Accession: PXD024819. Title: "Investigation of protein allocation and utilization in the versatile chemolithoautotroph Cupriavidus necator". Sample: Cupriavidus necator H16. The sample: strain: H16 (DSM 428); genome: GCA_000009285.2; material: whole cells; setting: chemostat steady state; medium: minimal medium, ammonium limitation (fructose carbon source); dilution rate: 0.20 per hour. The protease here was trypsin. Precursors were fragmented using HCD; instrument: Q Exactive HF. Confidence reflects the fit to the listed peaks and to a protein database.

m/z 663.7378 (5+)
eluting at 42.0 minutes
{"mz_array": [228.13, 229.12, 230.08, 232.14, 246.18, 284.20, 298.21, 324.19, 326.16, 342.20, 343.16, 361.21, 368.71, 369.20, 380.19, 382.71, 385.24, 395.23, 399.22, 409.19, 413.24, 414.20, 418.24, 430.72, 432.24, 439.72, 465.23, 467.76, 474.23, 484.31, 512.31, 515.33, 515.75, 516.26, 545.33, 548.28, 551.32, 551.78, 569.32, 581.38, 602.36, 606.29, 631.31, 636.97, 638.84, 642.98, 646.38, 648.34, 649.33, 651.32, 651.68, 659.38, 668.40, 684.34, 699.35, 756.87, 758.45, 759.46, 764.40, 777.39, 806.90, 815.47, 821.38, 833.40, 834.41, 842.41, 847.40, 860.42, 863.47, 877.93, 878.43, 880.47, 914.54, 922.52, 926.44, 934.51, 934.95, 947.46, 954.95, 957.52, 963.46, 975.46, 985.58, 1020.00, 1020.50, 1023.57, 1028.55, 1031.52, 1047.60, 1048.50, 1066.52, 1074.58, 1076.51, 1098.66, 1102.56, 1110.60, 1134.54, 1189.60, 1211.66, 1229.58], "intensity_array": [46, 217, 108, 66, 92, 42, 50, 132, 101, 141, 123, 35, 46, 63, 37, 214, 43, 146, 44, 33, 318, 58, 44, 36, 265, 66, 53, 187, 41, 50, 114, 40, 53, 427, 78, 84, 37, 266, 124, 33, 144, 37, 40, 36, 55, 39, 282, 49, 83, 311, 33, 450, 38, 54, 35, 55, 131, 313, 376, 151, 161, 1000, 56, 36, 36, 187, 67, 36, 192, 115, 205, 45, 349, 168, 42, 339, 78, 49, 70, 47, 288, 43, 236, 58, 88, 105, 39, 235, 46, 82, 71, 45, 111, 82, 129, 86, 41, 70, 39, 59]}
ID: RHDIEIVAINDLGNAATNAHLTQYDTVHGR, toss-up; or RHDLEIVAINDLGNAATNAHLTQYDTVHGR, toss-up
The I/L forms fit the peaks equally well.
Peak annotations (first sequence): 232.14 = y2, 284.20 = IVA internal, 324.19 = EIV-H2O internal, 326.16 = b5++, 342.20 = EIV internal, 343.16 = IND internal, 369.20 = y3, 382.71 = b6++, 409.19 = b3, 413.24 = EIVA internal, 414.20 = AIND internal, 432.24 = b7++, 467.76 = b8++, 638.84 = b11++, 651.32 = b5, 684.34 = y6, 699.35 = y12++, 764.40 = b6, 806.90 = y14++, 833.40 = y15-H2O++, 842.41 = y15++, 847.40 = y7, 863.47 = b7, 877.93 = y16++, 878.43 = y16++ iso1, 926.44 = y17-NH3++, 934.51 = b8, 934.95 = y17++, 954.95 = y18-NH3++, 963.46 = y18++, 975.46 = y8, 1020.00 = y19++, 1020.50 = y19++ iso1, 1047.60 = b9, 1076.51 = y9, 1134.54 = y21++, 1189.60 = y10